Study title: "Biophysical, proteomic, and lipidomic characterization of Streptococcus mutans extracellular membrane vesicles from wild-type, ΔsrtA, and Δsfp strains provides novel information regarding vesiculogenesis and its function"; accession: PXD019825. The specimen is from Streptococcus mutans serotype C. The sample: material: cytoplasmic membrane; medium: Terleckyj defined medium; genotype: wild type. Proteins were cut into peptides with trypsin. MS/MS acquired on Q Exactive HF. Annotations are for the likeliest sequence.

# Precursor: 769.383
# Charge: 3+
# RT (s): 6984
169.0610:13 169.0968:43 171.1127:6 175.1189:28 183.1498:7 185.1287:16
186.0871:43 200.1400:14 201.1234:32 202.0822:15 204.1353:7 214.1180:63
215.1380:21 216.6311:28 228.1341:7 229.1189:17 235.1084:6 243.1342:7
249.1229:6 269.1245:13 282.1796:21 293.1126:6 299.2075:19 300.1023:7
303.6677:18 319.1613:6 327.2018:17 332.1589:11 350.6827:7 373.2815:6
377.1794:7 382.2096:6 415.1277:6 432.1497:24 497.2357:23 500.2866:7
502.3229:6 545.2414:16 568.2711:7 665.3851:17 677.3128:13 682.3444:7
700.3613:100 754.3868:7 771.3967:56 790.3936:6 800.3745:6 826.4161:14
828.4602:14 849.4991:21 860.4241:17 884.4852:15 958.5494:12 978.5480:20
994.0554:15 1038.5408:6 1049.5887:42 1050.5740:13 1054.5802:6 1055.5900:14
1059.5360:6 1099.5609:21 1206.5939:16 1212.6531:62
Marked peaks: 204.1353: y(2), 319.1613: y(3), 700.3613: y(7), 350.6827: y(7)++, 771.3967: y(8), 884.4852: y(9), 1099.5609: y(12), 186.0871: b(2), 432.1497: b(4), 545.2414: b(5), 826.4161: b(8), 682.3444: y(7)-H2O, 754.3868: y(8)-NH3, 169.0610: b(2)-NH3, 300.1023: b(3)-NH3, 415.1277: b(4)-NH3, 269.1245: internal-PGN, 282.1796: internal-IPA, 382.2096: internal-PGNL, 497.2357: internal-PGNLD, 500.2866: internal-PAIFA
Top candidate: ANMDIPAIFAYGGTIAPGNLDGK, probability 90%
Modifications: none | Intensity explained: 37% | Backbone bonds with an ion: 10 of 22 | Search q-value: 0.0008 | From protein: Dihydroxy-acid dehydratase (ilvD, Q8DRT7) | Species: Streptococcus mutans | Specificity: one end was not made by the enzyme | Order not shown by the fragments: A1-N2, M3-D4, P6-I8, F9-Y11, G12-T14, P17-L20, G22-K23